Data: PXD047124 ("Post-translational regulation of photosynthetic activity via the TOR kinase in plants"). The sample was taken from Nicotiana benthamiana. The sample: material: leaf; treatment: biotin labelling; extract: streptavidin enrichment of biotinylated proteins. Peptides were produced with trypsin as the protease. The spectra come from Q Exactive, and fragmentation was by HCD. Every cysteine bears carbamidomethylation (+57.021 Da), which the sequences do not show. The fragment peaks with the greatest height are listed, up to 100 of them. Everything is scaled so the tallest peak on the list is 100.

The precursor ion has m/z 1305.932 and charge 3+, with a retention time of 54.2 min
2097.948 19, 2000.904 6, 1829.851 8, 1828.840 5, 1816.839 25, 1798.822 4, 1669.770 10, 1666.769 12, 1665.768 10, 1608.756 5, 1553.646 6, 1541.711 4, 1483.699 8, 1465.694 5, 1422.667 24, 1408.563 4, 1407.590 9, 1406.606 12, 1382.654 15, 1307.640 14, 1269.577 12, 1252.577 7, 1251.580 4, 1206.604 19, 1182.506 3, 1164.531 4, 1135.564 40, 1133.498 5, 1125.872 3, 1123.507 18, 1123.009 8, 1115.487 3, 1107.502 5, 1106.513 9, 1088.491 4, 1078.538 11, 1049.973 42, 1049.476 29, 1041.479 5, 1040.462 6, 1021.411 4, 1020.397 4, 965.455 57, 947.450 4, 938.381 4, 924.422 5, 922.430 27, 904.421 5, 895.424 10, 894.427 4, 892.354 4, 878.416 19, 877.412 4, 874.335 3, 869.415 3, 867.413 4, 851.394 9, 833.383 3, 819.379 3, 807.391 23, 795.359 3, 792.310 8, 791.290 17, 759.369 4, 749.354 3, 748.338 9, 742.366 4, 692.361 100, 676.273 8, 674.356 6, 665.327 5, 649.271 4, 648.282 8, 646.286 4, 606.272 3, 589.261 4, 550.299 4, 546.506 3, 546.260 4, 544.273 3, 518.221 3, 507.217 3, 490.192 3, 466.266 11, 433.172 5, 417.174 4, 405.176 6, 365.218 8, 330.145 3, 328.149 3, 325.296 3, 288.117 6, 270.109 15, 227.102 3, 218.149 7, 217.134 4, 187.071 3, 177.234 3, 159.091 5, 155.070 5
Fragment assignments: 159.091 -> imm W; 187.071 -> GE internal; 218.149 -> y2; 227.102 -> PE internal; 270.109 -> PGD internal; 288.117 -> TGE internal; 328.149 -> PET internal; 365.218 -> y3; 417.174 -> FPGD internal; 433.172 -> PGDY internal; 466.266 -> y4; 490.192 -> PGDYG internal; 665.327 -> b6; 674.356 -> y6-H2O; 676.273 -> PGDYGW internal; 692.361 -> y6; 807.391 -> y7; 819.379 -> b8-NH3; 833.383 -> y16++; 878.416 -> y8; 947.450 -> y9-H2O; 965.455 -> y9; 1040.462 -> y20-H2O++; 1049.476 -> y20++; 1049.973 -> y20++ 13C; 1078.538 -> y10; 1107.502 -> b11; 1123.009 -> y21++; 1123.507 -> y21++ 13C; 1135.564 -> y11; 1206.604 -> y12; 1252.577 -> b12-H2O; 1307.640 -> y13; 1422.667 -> y14; 1541.711 -> b15; 1608.756 -> y15; 1665.768 -> y16; 1666.769 -> y16 13C; 1828.840 -> y17; 1829.851 -> y17 13C; 2000.904 -> y19; 2097.948 -> y20
Best match: YLGPFSGNSPSYLTGEFPGDYGWDTAGLSADPETFAK isolated at M+1
How sure: leaning, 75%
Lower-ranked matches: YLGPFSGDSPSYLTGEFPGDYGWDTAGLSADPETFAK - doubtful, 15%